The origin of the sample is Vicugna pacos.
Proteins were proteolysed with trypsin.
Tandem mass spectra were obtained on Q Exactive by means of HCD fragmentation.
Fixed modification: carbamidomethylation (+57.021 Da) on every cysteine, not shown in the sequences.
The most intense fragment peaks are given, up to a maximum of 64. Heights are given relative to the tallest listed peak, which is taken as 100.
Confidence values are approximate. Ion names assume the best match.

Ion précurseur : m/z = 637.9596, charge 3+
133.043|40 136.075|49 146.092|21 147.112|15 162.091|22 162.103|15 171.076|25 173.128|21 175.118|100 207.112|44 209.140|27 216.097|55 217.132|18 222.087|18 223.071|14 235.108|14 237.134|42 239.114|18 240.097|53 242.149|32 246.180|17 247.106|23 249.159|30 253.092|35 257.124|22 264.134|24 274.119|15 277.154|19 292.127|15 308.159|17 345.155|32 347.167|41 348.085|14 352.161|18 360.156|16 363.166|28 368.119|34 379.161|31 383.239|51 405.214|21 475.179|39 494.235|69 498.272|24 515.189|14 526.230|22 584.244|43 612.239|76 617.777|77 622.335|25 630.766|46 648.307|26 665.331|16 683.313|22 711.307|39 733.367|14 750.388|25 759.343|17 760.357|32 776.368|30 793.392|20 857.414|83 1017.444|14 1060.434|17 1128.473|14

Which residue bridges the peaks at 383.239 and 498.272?
Taking the difference yields 115.033, in agreement with aspartate (D), residue mass 115.027.

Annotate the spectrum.
147.112 [y1 +K], 246.180 [y2 +V], 383.239 [y3 +H], 498.272 [y4 +D], 760.357 [y6 +FD], 857.414 [y7 +P], 1017.444 [y8 +C], 235.108 [b2 +FS], 363.166 [b3 +Q], 526.230 [b4 +Y], 1128.473 [y9-NH3], 345.155 [b3-H2O], 207.112 [a2], 352.161 [DHV internal], 360.156 [PFD internal], 368.119 [DDH internal], 379.161 [SQY internal], 405.214 [QYL internal], 475.179 [PFDD internal], 515.189 [FDDH internal], 612.239 [PFDDH internal], 711.307 [PFDDHV internal], 133.043 [imm. C(cam)], 136.075 [imm. Y]

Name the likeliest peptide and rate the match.
FSQYLQQCPFDDHVK 0.99

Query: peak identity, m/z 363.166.
Identity of m/z 363.166: b3 - the first 3 residues (FSQ), charge 1+.